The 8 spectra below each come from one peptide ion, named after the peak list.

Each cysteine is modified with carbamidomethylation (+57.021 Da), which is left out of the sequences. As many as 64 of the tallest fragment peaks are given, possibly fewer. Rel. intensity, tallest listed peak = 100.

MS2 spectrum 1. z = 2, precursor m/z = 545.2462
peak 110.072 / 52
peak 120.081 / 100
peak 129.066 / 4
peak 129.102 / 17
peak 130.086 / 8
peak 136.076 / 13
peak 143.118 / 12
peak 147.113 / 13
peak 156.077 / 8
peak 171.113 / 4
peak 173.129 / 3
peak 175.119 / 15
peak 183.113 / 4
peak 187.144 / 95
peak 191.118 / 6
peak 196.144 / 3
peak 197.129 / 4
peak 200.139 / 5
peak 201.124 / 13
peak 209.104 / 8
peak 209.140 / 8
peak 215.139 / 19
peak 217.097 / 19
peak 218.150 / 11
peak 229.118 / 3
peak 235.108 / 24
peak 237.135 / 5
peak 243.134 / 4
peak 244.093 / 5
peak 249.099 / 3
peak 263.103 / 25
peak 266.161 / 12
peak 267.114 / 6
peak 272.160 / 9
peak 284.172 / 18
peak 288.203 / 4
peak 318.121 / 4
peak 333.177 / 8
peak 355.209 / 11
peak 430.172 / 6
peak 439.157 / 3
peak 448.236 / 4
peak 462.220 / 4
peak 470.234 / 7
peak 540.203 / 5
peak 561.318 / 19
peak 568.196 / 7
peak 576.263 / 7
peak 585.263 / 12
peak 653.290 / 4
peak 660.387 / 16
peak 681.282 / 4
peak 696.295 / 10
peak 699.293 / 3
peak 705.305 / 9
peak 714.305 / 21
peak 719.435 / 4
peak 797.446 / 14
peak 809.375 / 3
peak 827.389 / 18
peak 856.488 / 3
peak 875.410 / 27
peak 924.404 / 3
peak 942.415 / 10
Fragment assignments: 110.072 -> imm H, 120.081 -> imm F, 129.102 -> y1-H2O+, 130.086 -> y1-NH3+, 147.113 -> y1+, 201.124 -> int(DI-CO), 209.104 -> int(AH), 215.139 -> int(IE-CO), 229.118 -> int(DI), 235.108 -> a2+, 243.134 -> int(IE), 263.103 -> b2+, 266.161 -> y2-H2O+, 284.172 -> y2+, 355.209 -> y3+, 439.157 -> int(DDAH), 470.234 -> y4+, 585.263 -> y5+, 696.295 -> y6-H2O+, 714.305 -> y6+, 809.375 -> y7-H2O+, 827.389 -> y7+, 924.404 -> y8-H2O+, 942.415 -> y8+
Possible identities:
- FDIEDDAHK (confidence 99%)
Formula: C47H68N12O18
Precursor mass error: +0.4 ppm
Matched intensity: 51%
Backbone bonds with an ion: 8 of 8

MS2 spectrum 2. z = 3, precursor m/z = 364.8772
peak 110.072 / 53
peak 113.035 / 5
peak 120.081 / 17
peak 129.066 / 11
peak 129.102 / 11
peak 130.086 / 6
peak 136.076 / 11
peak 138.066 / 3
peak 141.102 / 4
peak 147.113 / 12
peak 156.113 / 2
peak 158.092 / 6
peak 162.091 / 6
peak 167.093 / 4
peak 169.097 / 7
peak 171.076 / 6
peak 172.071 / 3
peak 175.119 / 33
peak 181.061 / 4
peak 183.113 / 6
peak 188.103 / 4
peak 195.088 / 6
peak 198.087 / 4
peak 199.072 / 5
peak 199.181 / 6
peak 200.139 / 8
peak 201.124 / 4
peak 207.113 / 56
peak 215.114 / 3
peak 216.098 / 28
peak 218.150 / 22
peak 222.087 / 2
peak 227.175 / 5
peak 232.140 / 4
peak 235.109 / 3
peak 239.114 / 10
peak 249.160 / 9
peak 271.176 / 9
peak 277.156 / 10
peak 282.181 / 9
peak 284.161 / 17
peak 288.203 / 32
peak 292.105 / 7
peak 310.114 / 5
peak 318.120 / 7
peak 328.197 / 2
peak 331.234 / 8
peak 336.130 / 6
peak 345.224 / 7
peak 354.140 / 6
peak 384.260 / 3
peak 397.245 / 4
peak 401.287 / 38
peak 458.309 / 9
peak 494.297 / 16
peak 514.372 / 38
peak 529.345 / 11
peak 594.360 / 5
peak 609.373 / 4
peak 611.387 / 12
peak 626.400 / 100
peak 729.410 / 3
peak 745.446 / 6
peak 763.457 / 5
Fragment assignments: 110.072 -> imm H, 158.092 -> y1-NH3+, 175.119 -> y1+, 201.124 -> a2+, 215.114 -> y2-NH3+, 232.140 -> y2+, 282.181 -> int(PAL), 328.197 -> y3-NH3+, 336.130 -> int(DTH-H2O), 345.224 -> y3+, 354.140 -> int(DTH), 458.309 -> y4+, 529.345 -> y5+, 609.373 -> y6-NH3+, 626.400 -> y6+, 763.457 -> y7+
Possible identities:
- LDTHPALLGR (confidence 99%)
Formula: C48H81N15O14
Precursor mass error: +0.9 ppm
Matched intensity: 34%
Backbone bonds with an ion: 7 of 9

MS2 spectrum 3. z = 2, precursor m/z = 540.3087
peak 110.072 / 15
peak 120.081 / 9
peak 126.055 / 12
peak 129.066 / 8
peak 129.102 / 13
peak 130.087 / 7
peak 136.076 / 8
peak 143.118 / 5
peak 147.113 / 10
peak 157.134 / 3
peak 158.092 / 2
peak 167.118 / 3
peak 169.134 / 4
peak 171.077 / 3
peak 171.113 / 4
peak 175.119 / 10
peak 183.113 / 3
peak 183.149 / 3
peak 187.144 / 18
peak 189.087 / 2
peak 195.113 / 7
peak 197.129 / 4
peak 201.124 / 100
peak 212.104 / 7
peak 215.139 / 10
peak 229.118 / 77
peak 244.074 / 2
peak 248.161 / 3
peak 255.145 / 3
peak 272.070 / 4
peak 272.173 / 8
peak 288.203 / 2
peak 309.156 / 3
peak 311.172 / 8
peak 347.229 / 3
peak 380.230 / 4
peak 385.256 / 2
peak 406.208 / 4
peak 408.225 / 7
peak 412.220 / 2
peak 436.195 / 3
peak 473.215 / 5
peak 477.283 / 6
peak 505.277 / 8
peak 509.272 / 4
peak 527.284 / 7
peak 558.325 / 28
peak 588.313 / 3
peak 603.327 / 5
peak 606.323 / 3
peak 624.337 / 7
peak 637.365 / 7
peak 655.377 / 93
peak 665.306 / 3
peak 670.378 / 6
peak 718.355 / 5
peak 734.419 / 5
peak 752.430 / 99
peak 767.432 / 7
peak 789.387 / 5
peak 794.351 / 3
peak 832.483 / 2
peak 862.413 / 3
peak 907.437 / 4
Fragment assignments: 129.102 -> y1-H2O+, 130.087 -> y1-NH3+, 147.113 -> y1+, 167.118 -> int(PP-CO), 169.134 -> int(VP-CO), 195.113 -> int(PP), 197.129 -> int(VP), 201.124 -> a2+, 212.104 -> int(PN), 229.118 -> b2+, 248.161 -> y2+, 309.156 -> int(PPN), 311.172 -> int(PNV), 347.229 -> y3+, 406.208 -> int(PPPN), 408.225 -> int(PPNV), 412.220 -> int(PNVT), 505.277 -> int(PPPNV), 509.272 -> int(PPNVT), 558.325 -> y5+, 606.323 -> int(PPPNVT), 637.365 -> y6-H2O+, 655.377 -> y6+, 734.419 -> y7-H2O+, 752.430 -> y7+
Possible identities:
- DLVPPPNVTK (confidence 99%)
Formula: C49H82N12O15
Precursor mass error: +0.5 ppm
Matched intensity: 71%
Backbone bonds with an ion: 7 of 9

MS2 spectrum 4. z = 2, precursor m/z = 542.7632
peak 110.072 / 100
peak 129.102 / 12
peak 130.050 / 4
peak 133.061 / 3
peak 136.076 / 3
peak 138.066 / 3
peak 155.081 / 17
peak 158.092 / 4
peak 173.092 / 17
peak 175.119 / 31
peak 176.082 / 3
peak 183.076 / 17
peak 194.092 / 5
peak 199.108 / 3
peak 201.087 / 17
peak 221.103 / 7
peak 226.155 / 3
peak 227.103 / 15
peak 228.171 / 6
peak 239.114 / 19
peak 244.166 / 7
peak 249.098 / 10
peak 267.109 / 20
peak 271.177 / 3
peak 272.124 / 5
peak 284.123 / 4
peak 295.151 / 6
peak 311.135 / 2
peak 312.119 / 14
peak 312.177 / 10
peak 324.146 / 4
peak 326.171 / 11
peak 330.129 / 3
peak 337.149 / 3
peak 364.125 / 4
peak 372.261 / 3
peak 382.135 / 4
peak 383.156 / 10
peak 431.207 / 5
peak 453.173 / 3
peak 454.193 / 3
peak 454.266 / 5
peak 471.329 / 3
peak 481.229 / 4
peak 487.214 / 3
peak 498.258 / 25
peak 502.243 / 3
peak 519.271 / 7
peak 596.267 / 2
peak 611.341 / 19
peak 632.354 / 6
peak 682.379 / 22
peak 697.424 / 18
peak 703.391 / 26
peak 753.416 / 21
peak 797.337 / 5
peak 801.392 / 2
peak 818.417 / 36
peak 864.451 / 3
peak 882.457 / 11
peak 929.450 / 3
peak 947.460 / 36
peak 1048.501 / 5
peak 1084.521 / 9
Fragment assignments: 110.072 -> imm H, 158.092 -> y1-NH3+, 175.119 -> y1+, 239.114 -> a2+, 249.098 -> b2-H2O+, 267.109 -> b2+, 271.177 -> y2-NH3+, 364.125 -> b3-H2O+, 382.135 -> b3+, 431.207 -> y3-NH3+, 453.173 -> b4+, 502.243 -> y4-NH3+, 519.271 -> y4+, 632.354 -> y5+, 703.391 -> y6+, 801.392 -> y7-NH3+, 818.417 -> y7+, 929.450 -> y8-H2O+, 947.460 -> y8+, 1084.521 -> p+
Possible identities:
- HEDALACLR (confidence 99%)
Formula: C44H73N15O15S
Precursor mass error: -1.2 ppm
Matched intensity: 48%
Backbone bonds with an ion: 6 of 8

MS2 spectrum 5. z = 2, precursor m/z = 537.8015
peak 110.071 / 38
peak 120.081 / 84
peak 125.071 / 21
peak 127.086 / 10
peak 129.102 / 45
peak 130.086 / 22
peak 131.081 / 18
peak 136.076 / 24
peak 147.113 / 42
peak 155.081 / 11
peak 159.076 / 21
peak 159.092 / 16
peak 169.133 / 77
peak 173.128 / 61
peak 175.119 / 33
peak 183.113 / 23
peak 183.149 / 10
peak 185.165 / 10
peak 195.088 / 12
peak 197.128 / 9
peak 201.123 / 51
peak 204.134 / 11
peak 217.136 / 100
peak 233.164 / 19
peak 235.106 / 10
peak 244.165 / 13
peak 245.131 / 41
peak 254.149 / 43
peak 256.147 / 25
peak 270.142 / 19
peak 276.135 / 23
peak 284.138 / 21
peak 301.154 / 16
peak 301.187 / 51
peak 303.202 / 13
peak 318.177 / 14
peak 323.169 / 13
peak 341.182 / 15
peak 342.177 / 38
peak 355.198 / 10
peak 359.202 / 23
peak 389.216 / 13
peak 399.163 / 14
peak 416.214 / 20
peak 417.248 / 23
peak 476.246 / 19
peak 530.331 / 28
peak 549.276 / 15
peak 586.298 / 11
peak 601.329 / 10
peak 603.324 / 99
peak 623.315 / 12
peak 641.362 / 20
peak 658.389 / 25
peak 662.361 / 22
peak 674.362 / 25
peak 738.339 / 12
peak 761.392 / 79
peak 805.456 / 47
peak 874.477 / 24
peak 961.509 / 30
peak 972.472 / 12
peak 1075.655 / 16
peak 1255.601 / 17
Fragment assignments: 120.081 -> imm F, 173.128 -> a2+, 175.119 -> y1+, 183.113 -> b2-H2O+, 201.123 -> b2+, 342.177 -> y3-NH3+, 359.202 -> y3+, 586.298 -> y5-NH3+, 603.324 -> y5+, 674.362 -> y6+, 761.392 -> y7+, 874.477 -> y8+, 961.509 -> y9+
Possible identities:
- ISISAPFPSR (confidence 99%)
Formula: C49H79N13O14
Precursor mass error: +1.4 ppm
Matched intensity: 33%
Backbone bonds with an ion: 7 of 9

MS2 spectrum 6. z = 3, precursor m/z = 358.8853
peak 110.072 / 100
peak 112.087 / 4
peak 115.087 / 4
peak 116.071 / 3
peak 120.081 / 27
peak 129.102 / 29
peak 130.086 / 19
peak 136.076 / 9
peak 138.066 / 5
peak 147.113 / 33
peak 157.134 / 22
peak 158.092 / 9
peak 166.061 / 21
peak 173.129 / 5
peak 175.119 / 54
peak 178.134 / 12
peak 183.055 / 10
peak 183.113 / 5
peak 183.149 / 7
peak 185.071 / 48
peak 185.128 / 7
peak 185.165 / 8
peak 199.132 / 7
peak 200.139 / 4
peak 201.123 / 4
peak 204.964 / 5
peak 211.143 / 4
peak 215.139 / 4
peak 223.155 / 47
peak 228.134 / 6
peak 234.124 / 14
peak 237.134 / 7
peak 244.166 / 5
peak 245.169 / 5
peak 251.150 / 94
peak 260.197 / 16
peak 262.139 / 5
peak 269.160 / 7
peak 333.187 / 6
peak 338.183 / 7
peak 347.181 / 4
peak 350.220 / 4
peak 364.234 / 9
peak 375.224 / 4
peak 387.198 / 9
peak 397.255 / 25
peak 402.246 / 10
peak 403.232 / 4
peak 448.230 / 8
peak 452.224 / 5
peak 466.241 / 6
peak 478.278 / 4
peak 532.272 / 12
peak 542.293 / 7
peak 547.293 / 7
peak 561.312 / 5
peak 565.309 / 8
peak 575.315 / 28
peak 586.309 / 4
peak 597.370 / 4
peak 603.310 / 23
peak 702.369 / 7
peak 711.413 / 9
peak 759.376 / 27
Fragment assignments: 110.072 -> imm H, 129.102 -> y1-H2O+, 130.086 -> y1-NH3+, 147.113 -> y1+, 173.129 -> int(TV-CO), 183.113 -> int(TV-H2O), 199.132 -> y3++, 200.139 -> int(IN-CO), 201.123 -> int(TV), 223.155 -> a2+, 228.134 -> int(IN), 237.134 -> int(VH), 251.150 -> b2+, 260.197 -> y2+, 338.183 -> int(TVH), 350.220 -> int(VHL), 364.234 -> b3+, 397.255 -> y3+, 452.224 -> int(NTVH), 466.241 -> int(HINT), 478.278 -> b4+, 561.312 -> b5-H2O+, 597.370 -> y5+, 711.413 -> y6+
Possible identities:
- LHINTVHLK (confidence 99%)
Formula: C49H83N15O12
Precursor mass error: -0.5 ppm
Matched intensity: 49%
Backbone bonds with an ion: 6 of 8

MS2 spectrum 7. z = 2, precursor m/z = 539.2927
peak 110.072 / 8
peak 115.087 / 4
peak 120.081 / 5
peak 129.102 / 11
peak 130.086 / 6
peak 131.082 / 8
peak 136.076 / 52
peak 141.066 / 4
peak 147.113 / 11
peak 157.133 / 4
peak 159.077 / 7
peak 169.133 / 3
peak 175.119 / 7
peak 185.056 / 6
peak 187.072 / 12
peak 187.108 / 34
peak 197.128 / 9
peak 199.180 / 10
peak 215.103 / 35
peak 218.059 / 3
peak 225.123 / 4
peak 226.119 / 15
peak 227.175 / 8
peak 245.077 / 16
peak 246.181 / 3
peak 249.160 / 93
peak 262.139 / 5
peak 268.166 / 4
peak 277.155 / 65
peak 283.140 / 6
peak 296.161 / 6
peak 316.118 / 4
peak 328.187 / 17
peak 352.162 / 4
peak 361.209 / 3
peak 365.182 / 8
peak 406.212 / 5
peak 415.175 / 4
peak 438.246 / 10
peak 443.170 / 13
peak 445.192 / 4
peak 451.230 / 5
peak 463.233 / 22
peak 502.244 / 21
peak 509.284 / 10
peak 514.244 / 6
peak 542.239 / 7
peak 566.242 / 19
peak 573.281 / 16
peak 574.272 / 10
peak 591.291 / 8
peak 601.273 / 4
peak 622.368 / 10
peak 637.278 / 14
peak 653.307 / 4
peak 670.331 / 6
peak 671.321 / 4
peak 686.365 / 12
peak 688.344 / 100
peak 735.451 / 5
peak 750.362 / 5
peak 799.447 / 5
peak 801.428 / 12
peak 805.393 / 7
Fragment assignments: 129.102 -> y1-H2O+, 130.086 -> y1-NH3+, 136.076 -> imm Y, 147.113 -> y1+, 218.059 -> int(GC), 226.119 -> int(PQ), 246.181 -> y2+, 249.160 -> a2+, 277.155 -> b2+, 283.140 -> int(PQG), 406.212 -> y3+, 443.170 -> int(PQGC), 463.233 -> y4+, 542.239 -> int(PQGCV), 591.291 -> y5+, 671.321 -> y6-NH3+, 688.344 -> y6+, 801.428 -> y7+
Possible identities:
- LYIPQGCVK (confidence 99%)
Formula: C49H80N12O13S
Precursor mass error: +1.8 ppm
Matched intensity: 51%
Backbone bonds with an ion: 7 of 8

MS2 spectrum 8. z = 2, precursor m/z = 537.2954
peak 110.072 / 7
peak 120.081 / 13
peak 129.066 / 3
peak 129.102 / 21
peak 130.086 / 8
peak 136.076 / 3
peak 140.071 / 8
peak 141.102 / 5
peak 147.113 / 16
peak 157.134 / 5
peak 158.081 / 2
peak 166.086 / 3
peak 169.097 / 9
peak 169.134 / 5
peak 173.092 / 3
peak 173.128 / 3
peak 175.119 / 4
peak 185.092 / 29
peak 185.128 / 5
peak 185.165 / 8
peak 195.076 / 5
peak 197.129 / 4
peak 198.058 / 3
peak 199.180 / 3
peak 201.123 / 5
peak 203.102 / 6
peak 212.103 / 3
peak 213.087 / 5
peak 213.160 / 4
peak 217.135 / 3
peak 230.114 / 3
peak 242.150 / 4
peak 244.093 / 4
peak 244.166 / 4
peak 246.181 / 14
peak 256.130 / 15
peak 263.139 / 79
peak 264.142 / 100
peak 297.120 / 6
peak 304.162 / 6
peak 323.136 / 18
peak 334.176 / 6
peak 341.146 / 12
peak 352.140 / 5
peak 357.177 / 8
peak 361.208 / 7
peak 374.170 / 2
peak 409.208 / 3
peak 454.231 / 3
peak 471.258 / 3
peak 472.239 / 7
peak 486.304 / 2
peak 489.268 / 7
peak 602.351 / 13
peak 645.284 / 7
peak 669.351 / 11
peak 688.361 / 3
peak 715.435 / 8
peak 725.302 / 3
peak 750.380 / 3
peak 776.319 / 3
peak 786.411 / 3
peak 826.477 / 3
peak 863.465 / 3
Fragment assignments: 129.102 -> y1-H2O+, 130.086 -> y1-NH3+, 147.113 -> y1+, 203.102 -> a2+, 213.087 -> b2-H2O+, 246.181 -> y2+, 341.146 -> b3-H2O+, 361.208 -> y3+, 454.231 -> b4-H2O+, 471.258 -> y4-H2O+, 472.239 -> b4+, 489.268 -> y4+, 602.351 -> y5+, 715.435 -> y6+
Possible identities:
- ETQLLQDVK (confidence 99%)
Formula: C46H80N12O17
Precursor mass error: -0.2 ppm
Matched intensity: 22%
Backbone bonds with an ion: 6 of 8

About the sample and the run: Organisms in this study: Spodoptera frugiperda and Trichoplusia ni. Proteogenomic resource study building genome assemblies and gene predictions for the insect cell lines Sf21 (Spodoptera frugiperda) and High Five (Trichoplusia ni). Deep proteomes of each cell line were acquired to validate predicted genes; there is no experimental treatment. The sample: strain: Sf21; material: cells; extract: tryptic peptides, high pH reversed-phase prefractionated; method: MaxQuant Andromeda peak list, HCD FTMS. The proteins underwent trypsin digestion. Fragments with a clear isotope pattern were recalculated as singly charged ions.